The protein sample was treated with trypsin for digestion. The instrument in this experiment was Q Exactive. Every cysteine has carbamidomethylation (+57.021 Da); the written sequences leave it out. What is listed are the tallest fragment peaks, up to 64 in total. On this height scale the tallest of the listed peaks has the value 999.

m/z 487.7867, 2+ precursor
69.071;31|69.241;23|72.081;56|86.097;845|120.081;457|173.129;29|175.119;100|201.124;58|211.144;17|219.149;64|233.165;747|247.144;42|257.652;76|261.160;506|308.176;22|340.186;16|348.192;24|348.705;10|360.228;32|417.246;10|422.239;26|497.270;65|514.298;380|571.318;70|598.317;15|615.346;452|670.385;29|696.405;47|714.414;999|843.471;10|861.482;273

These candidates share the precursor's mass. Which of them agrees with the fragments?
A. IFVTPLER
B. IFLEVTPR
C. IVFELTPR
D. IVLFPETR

Answer: A (IFVTPLER). b and y ions with a match: 10 for A, 4 for B, 5 for C and 2 for D.

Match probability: 99%
Identified fragments: 175.119 (y1 +R), 417.246 (y3 +LE), 514.298 (y4 +P), 257.652 (y4^2), 615.346 (y5 +T), 308.176 (y5^2), 714.414 (y6 +V), 861.482 (y7 +F), 261.160 (b2 +IF), 360.228 (b3 +V), 497.270 (y4-17), 598.317 (y5-17), 696.405 (y6-18), 348.705 (y6-18^2), 843.471 (y7-18), 422.239 (y7-18^2), 233.165 (a2), 173.129 (int(VT-28)), 201.124 (int(VT)), 211.144 (int(PL)), 219.149 (int(FV-28)), 247.144 (int(FV)), 340.186 (int(PLE)), 348.192 (int(FVT)), 72.081 (imm(V)), 86.097 (imm(L/I)), 120.081 (imm(F))